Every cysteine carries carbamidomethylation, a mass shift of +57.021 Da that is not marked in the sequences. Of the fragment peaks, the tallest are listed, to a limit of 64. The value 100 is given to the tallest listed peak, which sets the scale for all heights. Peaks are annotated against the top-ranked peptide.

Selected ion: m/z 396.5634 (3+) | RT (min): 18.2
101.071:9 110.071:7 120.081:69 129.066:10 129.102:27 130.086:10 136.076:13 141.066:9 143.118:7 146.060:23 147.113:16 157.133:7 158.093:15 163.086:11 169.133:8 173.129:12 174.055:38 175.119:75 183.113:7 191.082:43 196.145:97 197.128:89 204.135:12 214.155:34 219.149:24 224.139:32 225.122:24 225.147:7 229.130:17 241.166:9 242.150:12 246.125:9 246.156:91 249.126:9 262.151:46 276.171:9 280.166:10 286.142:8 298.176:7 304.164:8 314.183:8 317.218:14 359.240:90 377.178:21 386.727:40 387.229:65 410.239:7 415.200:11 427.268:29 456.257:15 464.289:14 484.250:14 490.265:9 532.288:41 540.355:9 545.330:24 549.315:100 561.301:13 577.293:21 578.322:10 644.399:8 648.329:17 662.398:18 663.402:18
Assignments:
101.07: imm Q
158.09: y1-NH3+
175.12: y1+
262.15: y2+
314.18: b3+
377.18: y3+
410.24: b4-NH3+
427.27: b4+
490.27: y4+
540.36: b5+
577.29: y5+
648.33: y6+
Candidate: KGQLLASLDSR
Assignment confidence: near certain
Next best: none in contention
Formula: C50H90N16O17; Theoretical neutral mass: 1186.6670 Da; Error: +1.2 ppm; Intensity explained: 17%; From protein: Periplasmic linker protein, putative (VC_1756, Q9KR86); Protein positions: 93-103; Measured neutral mass: 1186.668 Da; Order not fixed by the main ion series: K1-Q3

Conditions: The sample was obtained from Vibrio cholerae O1 biovar El Tor str. N16961. Recorded for this sample: strain: N16961; material: membrane fraction; fraction: gel band 10. The peptides come from proteins digested with trypsin. Analysis was carried out on Orbitrap Fusion Lumos.